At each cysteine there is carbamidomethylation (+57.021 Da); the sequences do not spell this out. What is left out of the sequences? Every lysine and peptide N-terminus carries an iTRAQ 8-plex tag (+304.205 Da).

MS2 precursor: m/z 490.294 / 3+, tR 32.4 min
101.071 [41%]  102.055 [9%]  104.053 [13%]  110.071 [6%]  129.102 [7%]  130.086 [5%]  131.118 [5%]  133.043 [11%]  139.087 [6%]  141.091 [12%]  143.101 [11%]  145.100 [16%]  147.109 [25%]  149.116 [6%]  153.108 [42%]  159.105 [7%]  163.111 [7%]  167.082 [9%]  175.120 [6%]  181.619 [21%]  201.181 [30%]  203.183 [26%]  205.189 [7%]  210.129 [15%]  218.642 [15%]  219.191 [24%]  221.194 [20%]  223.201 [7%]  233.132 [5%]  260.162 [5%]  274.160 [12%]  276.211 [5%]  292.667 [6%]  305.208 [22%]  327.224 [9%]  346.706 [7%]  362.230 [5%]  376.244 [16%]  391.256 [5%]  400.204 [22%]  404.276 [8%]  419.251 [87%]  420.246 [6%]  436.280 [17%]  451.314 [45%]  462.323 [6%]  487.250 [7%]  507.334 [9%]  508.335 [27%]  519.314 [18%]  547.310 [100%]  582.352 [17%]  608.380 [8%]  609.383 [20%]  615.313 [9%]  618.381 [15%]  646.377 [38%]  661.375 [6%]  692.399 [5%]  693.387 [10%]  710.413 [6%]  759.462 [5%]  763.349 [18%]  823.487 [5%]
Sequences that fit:
1) NQVIQMK, 99%
Mods: only the fixed ones; Elemental formula: C50[13C]14H113N17[15N]2O17S; Bond coverage: 6 of 6; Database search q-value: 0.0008; Stretches of unproven order: none
Ion assignments:
101.071 [41%][imm. Q]  102.055 [9%][?]  104.053 [13%][imm. M]  110.071 [6%][?]  129.102 [7%][?]  130.086 [5%][?]  131.118 [5%][?]  133.043 [11%][?]  139.087 [6%][?]  141.091 [12%][?]  143.101 [11%][?]  145.100 [16%][?]  147.109 [25%][?]  149.116 [6%][?]  153.108 [42%][?]  159.105 [7%][?]  163.111 [7%][?]  167.082 [9%][?]  175.120 [6%][?]  181.619 [21%][?]  201.181 [30%][?]  203.183 [26%][?]  205.189 [7%][?]  210.129 [15%][?]  218.642 [15%][?]  219.191 [24%][?]  221.194 [20%][?]  223.201 [7%][?]  233.132 [5%][?]  260.162 [5%][?]  274.160 [12%][?]  276.211 [5%][?]  292.667 [6%][?]  305.208 [22%][tag ion]  327.224 [9%][?]  346.706 [7%][?]  362.230 [5%][?]  376.244 [16%][?]  391.256 [5%][a1+]  400.204 [22%][?]  404.276 [8%][?]  419.251 [87%][b1+]  420.246 [6%][?]  436.280 [17%][?]  451.314 [45%][y1+]  462.323 [6%][?]  487.250 [7%][?]  507.334 [9%][?]  508.335 [27%][?]  519.314 [18%][a2+]  547.310 [100%][b2+]  582.352 [17%][y2+]  608.380 [8%][?]  609.383 [20%][?]  615.313 [9%][?]  618.381 [15%][a3+]  646.377 [38%][b3+]  661.375 [6%][?]  692.399 [5%][y3-H2O+]  693.387 [10%][y3-NH3+]  710.413 [6%][y3+]  759.462 [5%][b4+]  763.349 [18%][?]  823.487 [5%][y4+]

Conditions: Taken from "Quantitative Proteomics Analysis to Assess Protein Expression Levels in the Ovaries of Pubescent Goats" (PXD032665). Sample source (organism): Capra hircus. Sample details: strain: Anhui white goat; material: ovary; itraq mix: prepubertal and pubertal ovaries. Protease used: trypsin. The measurements were made on Q Exactive HF.